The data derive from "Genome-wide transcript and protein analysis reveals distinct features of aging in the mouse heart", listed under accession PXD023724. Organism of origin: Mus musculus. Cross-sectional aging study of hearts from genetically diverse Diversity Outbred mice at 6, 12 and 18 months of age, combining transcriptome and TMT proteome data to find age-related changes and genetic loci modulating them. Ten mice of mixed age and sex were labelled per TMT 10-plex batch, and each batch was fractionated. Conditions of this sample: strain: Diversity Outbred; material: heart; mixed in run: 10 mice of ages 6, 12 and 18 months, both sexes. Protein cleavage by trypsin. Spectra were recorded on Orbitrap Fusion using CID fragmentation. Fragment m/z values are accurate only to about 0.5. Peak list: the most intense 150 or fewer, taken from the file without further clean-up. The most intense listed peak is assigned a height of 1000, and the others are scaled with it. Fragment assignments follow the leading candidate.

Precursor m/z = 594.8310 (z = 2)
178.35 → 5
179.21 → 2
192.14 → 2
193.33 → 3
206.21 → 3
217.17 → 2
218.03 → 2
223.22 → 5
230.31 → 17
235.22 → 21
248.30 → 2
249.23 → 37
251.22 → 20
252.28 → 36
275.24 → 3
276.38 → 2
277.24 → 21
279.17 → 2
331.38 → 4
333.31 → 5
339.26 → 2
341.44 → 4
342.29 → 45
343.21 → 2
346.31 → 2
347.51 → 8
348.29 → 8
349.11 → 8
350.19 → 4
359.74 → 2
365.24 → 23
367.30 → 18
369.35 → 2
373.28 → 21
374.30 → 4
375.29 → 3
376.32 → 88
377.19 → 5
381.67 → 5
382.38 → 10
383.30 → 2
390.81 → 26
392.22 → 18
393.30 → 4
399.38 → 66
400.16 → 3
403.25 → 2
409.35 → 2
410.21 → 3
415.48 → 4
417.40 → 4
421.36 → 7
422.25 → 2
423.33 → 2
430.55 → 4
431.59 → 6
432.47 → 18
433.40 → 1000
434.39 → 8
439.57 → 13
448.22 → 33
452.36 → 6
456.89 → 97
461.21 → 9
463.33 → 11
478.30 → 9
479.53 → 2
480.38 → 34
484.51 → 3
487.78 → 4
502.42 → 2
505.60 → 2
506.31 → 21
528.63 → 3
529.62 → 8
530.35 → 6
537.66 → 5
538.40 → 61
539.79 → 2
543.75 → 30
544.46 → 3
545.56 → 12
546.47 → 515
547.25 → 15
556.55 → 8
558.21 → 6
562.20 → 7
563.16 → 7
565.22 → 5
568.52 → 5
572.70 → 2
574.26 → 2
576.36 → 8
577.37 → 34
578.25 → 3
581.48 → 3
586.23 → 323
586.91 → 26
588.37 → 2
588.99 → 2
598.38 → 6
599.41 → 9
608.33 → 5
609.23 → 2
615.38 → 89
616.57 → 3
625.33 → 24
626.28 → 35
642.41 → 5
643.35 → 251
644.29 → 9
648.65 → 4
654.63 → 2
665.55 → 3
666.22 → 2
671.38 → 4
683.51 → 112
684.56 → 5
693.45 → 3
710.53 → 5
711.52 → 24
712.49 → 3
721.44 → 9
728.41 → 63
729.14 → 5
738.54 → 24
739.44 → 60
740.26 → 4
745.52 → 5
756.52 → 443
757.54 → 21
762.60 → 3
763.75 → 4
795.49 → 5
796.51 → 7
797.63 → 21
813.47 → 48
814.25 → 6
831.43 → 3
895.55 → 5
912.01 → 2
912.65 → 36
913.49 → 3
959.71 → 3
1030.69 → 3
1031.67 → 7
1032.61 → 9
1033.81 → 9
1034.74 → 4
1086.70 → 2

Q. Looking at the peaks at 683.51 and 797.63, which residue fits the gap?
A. The residue matching the gap of 114.12 is asparagine (N), residue mass 114.04.

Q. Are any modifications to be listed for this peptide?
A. Yes, it is modified: a TMT 6/10/11-plex tag on K8.

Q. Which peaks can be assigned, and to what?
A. 376.32 y1 +K(tmt), 433.40 y2 +G, 546.47 y3 +L, 683.51 y4 +H, 342.29 y4²⁺, 797.63 y5 +N, 399.38 y5²⁺, 912.65 y6 +D, 456.89 y6²⁺, 538.40 y7²⁺ +Y, 277.24 b2 +LY, 506.31 b4 +DN, 643.35 b5 +H, 756.52 b6 +L, 813.47 b7 +G, 625.33 b5-H2O, 626.28 b5-NH3, 738.54 b6-H2O, 739.44 b6-NH3, 249.23 a2, 615.38 a5, 728.41 a6, 586.23 p-H2O²⁺, 377.19 y1 M+1, 434.39 y2 M+1, 644.29 b5 M+1, 684.56 y4 M+1, 740.26 b6-NH3 M+1, 757.54 b6 M+1, 913.49 y6 M+1

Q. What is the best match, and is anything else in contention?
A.
  LYDNHLGK(tmt) - very high

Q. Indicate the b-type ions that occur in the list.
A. b2, b4, b5, b6 and b7.

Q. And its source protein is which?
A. Myosin-6 (Myh6, Q02566), residues 553 to 560; number of other genes with the same peptide: 1.

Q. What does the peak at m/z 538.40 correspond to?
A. Peak m/z 538.40 -> y7²⁺: the last 7 residues (YDNHLGK), charge 2+.